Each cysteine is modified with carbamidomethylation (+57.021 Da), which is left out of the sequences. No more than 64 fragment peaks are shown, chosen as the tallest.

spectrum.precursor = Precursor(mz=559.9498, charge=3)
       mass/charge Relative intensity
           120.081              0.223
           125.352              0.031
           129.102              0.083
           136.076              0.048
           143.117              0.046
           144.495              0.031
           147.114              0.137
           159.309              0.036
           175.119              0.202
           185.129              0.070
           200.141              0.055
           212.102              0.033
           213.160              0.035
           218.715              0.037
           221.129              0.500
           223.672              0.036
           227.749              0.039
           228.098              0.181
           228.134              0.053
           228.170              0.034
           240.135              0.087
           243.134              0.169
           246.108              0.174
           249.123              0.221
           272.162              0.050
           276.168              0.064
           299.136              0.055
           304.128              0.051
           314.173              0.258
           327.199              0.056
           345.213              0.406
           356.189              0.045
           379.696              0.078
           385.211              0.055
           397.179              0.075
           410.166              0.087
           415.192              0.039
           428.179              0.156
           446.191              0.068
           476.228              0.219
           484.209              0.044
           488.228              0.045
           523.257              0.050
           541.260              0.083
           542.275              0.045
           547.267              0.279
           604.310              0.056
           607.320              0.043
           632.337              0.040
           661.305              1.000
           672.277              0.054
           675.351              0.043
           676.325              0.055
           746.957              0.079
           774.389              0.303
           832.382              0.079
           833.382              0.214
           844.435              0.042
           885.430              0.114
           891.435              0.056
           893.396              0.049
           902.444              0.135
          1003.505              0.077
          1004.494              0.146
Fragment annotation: {"y5": 661.31, "a2": 221.13, "y6": 774.39, "y4": 547.27, "immonium F": 120.08, "b2": 249.12, "y3": 476.23, "y1": 175.12, "y7": 902.44, "y7-NH3": 885.43, "y8": 1003.51, "b5": 604.31, "internal-IN-CO": 200.14, "internal-IN": 228.13, "b6": 675.35, "internal-NQAT": 415.19}
Likeliest peptide: TFINQATQINAWDR
Match confidence: confident
Modifications: none
Elemental formula: C74H112N22O23
Monoisotopic mass: 1676.8271 Da
Intensity explained: 47%
Bonds covered: 9 of 13
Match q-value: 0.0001
Residues the ladder does not order: T1-F2, I3-Q5, W12-D13

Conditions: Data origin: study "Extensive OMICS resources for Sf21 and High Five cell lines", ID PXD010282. The study's record names Spodoptera frugiperda and Trichoplusia ni. Protein cleavage by trypsin. Fragment peaks have been charge-reduced to 1+ wherever their charge could be determined.